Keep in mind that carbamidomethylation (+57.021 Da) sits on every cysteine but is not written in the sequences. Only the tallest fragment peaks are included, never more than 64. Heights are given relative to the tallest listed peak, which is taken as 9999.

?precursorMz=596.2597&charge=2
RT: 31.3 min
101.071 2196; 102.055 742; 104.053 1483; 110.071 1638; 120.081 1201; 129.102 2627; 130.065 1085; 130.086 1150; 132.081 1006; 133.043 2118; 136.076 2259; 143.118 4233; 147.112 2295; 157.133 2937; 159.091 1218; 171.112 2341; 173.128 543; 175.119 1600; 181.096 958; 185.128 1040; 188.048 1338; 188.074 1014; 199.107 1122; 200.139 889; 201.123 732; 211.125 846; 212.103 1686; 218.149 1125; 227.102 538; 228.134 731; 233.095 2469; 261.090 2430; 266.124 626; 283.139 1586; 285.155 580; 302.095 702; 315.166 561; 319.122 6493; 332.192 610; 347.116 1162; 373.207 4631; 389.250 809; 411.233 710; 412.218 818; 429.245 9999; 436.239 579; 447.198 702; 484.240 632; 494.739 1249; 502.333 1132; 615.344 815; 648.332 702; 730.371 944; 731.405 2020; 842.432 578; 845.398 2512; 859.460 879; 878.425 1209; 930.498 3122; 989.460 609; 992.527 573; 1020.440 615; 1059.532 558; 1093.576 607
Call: CWDDSVPNAK (firm)
Elemental formula: C50H74N14O18S | Share of listed intensity explained: 39% | Bonds covered: 7 of 9 | Termini: one end was not made by the enzyme | Stretches of unproven order: C1-W2, S5-V6
Interpreted peaks: 129.102 [y1-H2O]; 130.086 [y1-NH3]; 133.043 [a1]; 147.112 [y1]; 159.091 [imm(W)]; 200.139 [y2-H2O]; 201.123 [y2-NH3]; 218.149 [y2]; 283.139 [int(PNA)]; 315.166 [y3-NH3]; 319.122 [a2]; 332.192 [y3]; 347.116 [b2]; 411.233 [y4-H2O]; 412.218 [y4-NH3]; 429.245 [y4]; 615.344 [y6]; 730.371 [y7]; 845.398 [y8]

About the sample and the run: Species of origin: Actinia fragacea. Conditions of this sample: material: nematocysts; extract: SDT buffer protein extract, trypsin digest. Peptides were generated by digestion with trypsin. Instrument = Q Exactive HF.